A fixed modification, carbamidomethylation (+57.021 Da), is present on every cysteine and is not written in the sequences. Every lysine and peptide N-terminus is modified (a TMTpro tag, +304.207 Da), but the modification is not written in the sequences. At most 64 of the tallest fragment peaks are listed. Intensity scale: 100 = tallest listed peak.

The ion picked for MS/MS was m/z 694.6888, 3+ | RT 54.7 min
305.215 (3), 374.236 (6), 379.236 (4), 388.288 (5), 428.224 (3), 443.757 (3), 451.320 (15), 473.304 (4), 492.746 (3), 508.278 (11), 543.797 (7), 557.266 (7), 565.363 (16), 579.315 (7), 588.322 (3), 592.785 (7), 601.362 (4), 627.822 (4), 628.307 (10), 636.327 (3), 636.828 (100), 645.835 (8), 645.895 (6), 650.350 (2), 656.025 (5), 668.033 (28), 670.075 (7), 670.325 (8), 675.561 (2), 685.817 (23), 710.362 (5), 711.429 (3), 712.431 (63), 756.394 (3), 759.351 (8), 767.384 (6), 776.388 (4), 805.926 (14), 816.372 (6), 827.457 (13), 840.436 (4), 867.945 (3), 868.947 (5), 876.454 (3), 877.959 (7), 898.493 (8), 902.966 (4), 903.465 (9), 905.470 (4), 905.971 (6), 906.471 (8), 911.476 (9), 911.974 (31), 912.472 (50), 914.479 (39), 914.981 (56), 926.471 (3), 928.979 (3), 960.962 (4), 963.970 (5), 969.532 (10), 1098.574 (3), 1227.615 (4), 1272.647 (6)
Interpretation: S(+79.97)VQREEAADFNK 99%
Modified residues: phosphorylation on S1; Explained intensity: 52%; Cleavages seen: 10 of 11; Source protein: AP-4 complex subunit epsilon, putative (PF3D7_0904100, Q8I3A8); Organism: Plasmodium falciparum; Measured neutral mass: 2081.045 Da; Residues whose order the peaks leave open: Q3-R4
Interpreted peaks: 305.215 whole tag, 379.236 b(4)-H3PO4²⁺, 428.224 b(4)²⁺, 443.757 b(5)-H3PO4²⁺, 451.320 y(1), 473.304 b(2)-H3PO4, 492.746 b(5)²⁺, 508.278 b(6)-H3PO4²⁺, 543.797 b(7)-H3PO4²⁺, 557.266 b(6)²⁺, 565.363 y(2), 579.315 b(8)-H3PO4²⁺, 592.785 b(7)²⁺, 601.362 b(3)-H3PO4, 628.307 b(8)²⁺, 636.828 b(9)-H3PO4²⁺, 685.817 b(9)²⁺, 710.362 b(10)-H3PO4²⁺, 712.431 y(3), 756.394 y(10)²⁺, 759.351 b(10)²⁺, 767.384 b(11)-H3PO4²⁺, 805.926 y(11)²⁺, 816.372 b(11)²⁺, 827.457 y(4), 898.493 y(5), 969.532 y(6), 1098.574 y(7), 1227.615 y(8), 1272.647 b(9)-H3PO4

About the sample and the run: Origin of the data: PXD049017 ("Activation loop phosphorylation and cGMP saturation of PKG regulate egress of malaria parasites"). Taxon: Plasmodium falciparum 3D7. Proteins were subjected to digestion with trypsin. Note that the data were acquired on Orbitrap Eclipse with CID fragmentation.